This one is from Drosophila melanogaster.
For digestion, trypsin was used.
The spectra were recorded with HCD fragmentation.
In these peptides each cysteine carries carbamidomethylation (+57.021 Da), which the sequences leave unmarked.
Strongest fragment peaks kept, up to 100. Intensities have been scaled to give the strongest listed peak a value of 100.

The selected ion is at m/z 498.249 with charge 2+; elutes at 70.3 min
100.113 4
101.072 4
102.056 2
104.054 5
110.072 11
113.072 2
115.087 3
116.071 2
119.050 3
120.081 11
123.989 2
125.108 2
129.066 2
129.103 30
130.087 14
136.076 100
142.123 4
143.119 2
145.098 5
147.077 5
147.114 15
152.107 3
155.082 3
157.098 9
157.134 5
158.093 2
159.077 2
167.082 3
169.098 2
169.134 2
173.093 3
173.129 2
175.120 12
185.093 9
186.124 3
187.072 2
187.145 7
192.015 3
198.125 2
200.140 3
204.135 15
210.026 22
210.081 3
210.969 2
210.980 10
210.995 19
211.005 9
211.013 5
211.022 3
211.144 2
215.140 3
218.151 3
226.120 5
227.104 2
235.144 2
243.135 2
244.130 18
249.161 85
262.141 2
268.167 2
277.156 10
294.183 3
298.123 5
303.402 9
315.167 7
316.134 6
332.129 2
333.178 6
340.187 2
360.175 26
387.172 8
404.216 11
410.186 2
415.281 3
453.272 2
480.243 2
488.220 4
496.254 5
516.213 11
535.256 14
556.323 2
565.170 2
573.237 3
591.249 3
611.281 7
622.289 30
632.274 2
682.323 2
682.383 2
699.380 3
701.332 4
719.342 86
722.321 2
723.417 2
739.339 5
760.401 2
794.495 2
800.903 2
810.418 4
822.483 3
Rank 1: YLPSMAEGK (confident, 99%)
Mods: none; Chemical formula: C44H70N10O14S; Theoretical neutral mass: 994.4794 Da; Bonds covered: 7 of 8; Protein: glutaryl-CoA dehydrogenase (ETF) (152078_at, Q9VMC6); Protein positions: 145-153; Protein's organism: Drosophila melanogaster; Precursor neutral mass: 994.483 Da; Order taken from the database: Y1-L2
Fragment assignments: 102.056 (imm(E)), 104.054 (imm(M)), 129.103 (y1-H2O+), 130.087 (y1-NH3+), 136.076 (imm(Y)), 147.114 (y1+), 157.098 (int(PS-CO)), 159.077 (int(EG-CO)), 167.082 (int(PS-H2O)), 185.093 (int(PS)), 186.124 (y2-H2O+), 187.072 (int(EG)), 204.135 (y2+), 211.144 (int(LP)), 249.161 (a2+), 277.156 (b2+), 298.123 (int(PSM-H2O)), 315.167 (y3-H2O+), 316.134 (int(PSM)), 332.129 (int(MAE)), 333.178 (y3+), 360.175 (y7++), 387.172 (int(PSMA)), 404.216 (y4+), 516.213 (int(PSMAE)), 535.256 (y5+), 573.237 (int(PSMAEG)), 622.289 (y6+), 701.332 (y7-H2O+), 719.342 (y7+)